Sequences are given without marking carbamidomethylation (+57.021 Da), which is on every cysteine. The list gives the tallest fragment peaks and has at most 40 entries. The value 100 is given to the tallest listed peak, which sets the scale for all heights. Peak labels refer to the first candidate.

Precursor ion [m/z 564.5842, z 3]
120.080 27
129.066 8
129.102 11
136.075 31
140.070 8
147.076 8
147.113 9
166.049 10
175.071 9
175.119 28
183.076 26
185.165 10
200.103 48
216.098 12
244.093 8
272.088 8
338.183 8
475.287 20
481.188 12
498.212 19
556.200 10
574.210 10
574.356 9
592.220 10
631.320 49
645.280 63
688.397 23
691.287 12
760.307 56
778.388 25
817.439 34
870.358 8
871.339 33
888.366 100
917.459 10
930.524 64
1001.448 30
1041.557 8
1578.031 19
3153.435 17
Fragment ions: y1 +R 175.119, y2 +Y 338.183, y3 +C 498.212, y4 +F 645.280, y5 +D 760.307, y6 +Q 888.366, y7 +I 1001.448, b2 +SS 175.071, b6 592.220, b7 +V 691.287, y3-NH3 481.188, y6-H2O 870.358, y6-NH3 871.339, b3-H2O 272.088, b6-H2O 574.210, a2 147.076, internal SQ 216.098, internal QD 244.093, imm. F 120.080, imm. Y 136.075
Shortlist:
#1 SSDSSQVIQDFCYR (confidence 99%)
Theoretical neutral mass: 1690.7257 Da | Share of listed intensity explained: 54% | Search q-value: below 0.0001 | Stretches of unproven order: D3-Q6

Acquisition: Source organism: Schistosoma mansoni. The sample: material: esophageal fragment of adult worm; time: adult, 45 days after mouse infection. Protease for the digest: trypsin. Note that the instrument was Q Exactive HF.